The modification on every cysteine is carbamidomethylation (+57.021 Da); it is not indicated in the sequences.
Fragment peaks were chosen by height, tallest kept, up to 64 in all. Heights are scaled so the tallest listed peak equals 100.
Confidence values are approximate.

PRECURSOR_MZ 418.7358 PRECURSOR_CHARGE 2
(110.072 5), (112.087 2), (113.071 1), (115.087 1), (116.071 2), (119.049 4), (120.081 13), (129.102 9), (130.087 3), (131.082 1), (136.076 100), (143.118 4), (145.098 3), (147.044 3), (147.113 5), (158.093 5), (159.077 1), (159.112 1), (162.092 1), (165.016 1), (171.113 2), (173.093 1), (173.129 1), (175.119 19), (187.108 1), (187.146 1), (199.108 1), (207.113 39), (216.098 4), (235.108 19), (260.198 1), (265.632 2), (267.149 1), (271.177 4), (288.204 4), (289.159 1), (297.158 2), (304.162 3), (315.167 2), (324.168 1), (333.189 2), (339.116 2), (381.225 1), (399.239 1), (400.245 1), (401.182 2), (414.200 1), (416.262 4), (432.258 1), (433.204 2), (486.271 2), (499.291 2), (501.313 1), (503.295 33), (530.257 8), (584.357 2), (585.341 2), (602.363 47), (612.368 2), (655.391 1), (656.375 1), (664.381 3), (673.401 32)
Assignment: YAVSQLR
Assignment confidence: 99%
Modified residues: none
Theoretical neutral mass: 835.4552 Da
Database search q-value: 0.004
Source protein: Laminin subunit beta-3 (LAMB3, Q13751)
Location: 239-245
Taxon: Homo sapiens
Measured neutral mass: 835.457 Da
Peptide ends: one end was not made by the enzyme
Residues whose order the peaks leave open: none
What each peak is:
| m/z | ion |
|---|---|
| 112.087 | immonium R-NH3 |
| 136.076 | immonium Y |
| 143.118 | int. AV-CO |
| 158.093 | y1-NH3 |
| 159.112 | int. VS-CO |
| 171.113 | int. AV |
| 175.119 | y1 |
| 187.108 | int. VS |
| 207.113 | a2 |
| 216.098 | int. SQ |
| 235.108 | b2 |
| 271.177 | y2-NH3 |
| 288.204 | y2 |
| 297.158 | int. VSQ-H2O |
| 315.167 | int. VSQ |
| 399.239 | y3-NH3 |
| 416.262 | y3 |
| 486.271 | y4-NH3 |
| 503.295 | y4 |
| 584.357 | y5-H2O |
| 585.341 | y5-NH3 |
| 602.363 | y5 |
| 655.391 | y6-H2O |
| 656.375 | y6-NH3 |
| 673.401 | y6 |

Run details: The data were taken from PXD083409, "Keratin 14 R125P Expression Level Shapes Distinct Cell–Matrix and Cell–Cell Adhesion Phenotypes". The sample under study is from Homo sapiens. The enzyme used for digestion was trypsin. The peptides were measured on Q Exactive HF.